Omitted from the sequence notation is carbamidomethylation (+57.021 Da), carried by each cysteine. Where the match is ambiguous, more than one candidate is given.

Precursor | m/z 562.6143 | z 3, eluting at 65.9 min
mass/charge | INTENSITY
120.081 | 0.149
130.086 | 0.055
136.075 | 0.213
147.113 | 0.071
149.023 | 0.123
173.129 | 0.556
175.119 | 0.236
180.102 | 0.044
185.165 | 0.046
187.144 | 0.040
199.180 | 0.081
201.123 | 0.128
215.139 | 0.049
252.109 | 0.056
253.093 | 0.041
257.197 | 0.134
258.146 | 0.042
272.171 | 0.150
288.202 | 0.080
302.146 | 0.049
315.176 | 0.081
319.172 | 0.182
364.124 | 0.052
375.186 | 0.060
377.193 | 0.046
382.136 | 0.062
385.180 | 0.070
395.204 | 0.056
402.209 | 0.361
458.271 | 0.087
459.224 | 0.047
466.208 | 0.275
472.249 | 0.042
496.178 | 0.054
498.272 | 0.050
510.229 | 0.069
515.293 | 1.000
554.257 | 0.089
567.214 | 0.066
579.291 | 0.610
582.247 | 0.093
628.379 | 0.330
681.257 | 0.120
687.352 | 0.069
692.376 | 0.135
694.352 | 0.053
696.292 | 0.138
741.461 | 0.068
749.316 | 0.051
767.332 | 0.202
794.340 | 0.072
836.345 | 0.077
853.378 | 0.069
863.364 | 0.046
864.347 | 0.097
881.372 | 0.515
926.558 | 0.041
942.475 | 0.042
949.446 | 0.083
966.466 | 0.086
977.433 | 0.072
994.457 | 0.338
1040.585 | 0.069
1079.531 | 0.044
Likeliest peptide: SIEDHNANLIIM[Oxidation]GSR
Probability: 99%
Next best: -
Mods: oxidation on M12 | Monoisotopic mass: 1684.8203 Da | Precursor mass error: +0.5 ppm | Share of listed intensity explained: 70% | Taxon: Schistosoma mansoni | Stretches of unproven order: S1-I2, E3-H5, G13-S14
Fragment matches: a(2) (173.129), y(1) (175.119), b(2) (201.123), int HN (252.109), int DH (253.093), y(3)-NH3 (302.146), y(3) (319.172), int EDH-H2O (364.124), int EDH (382.136), y(4)-CH4SO (402.209), y(4) (466.208), int EDHN (496.178), y(5)-CH4SO (515.293), a(5) (554.257), y(5) (579.291), b(5) (582.247), y(6)-CH4SO (628.379), y(6) (692.376), b(6) (696.292), y(7)-CH4SO (741.461), b(7)-H2O (749.316), b(7) (767.332), a(8) (853.378), b(8)-H2O (863.364), b(8)-NH3 (864.347), b(8) (881.372), a(9) (966.466), b(9)-NH3 (977.433), b(9) (994.457), y(10)-CH4SO (1040.585)

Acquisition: The sample was obtained from Schistosoma mansoni. Recorded for this sample: material: male posterior third (back end); time: adult, 45 days after mouse infection; sex: male. Enzyme: trypsin.